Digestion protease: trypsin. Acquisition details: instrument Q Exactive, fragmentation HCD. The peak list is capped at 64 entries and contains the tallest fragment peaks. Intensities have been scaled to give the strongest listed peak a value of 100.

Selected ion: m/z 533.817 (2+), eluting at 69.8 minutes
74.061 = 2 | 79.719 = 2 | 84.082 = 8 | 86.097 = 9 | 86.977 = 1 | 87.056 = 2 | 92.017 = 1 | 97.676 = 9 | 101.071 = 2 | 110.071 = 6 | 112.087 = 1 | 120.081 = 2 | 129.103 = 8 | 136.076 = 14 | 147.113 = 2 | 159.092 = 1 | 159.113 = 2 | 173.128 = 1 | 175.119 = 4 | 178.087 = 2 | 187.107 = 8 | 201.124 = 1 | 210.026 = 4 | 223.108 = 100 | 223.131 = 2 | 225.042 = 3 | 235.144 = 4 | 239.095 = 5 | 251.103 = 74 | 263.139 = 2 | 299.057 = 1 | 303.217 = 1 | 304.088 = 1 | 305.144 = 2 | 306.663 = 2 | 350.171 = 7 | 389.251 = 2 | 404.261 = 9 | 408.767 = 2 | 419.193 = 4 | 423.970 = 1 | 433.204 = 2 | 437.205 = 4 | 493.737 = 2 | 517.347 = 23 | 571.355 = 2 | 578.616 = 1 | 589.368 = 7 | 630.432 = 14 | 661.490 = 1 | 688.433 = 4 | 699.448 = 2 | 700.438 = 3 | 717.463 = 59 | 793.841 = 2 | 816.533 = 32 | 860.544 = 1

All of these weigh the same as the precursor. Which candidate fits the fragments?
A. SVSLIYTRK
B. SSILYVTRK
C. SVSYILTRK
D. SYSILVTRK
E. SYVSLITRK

E, that is, SYVSLITRK.

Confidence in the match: firm
Marked peaks: y1+ = 147.113; y2+ = 303.217; y3+ = 404.261; y4+ = 517.347; y5+ = 630.432; y6+ = 717.463; y7+ = 816.533; y7++ = 408.767; b2+ = 251.103; b3+ = 350.171; b4+ = 437.205; y1-H2O+ = 129.103; y6-H2O+ = 699.448; y6-NH3+ = 700.438; b4-H2O+ = 419.193; a2+ = 223.108; int. VS-CO = 159.113; int. SL-CO = 173.128; int. VS = 187.107; int. SL = 201.124; int. YV-CO = 235.144; int. YV = 263.139; Imm-T = 74.061; Imm-K-NH3 = 84.082; Imm-L/I = 86.097; Imm-R-NH3 = 112.087; Imm-Y = 136.076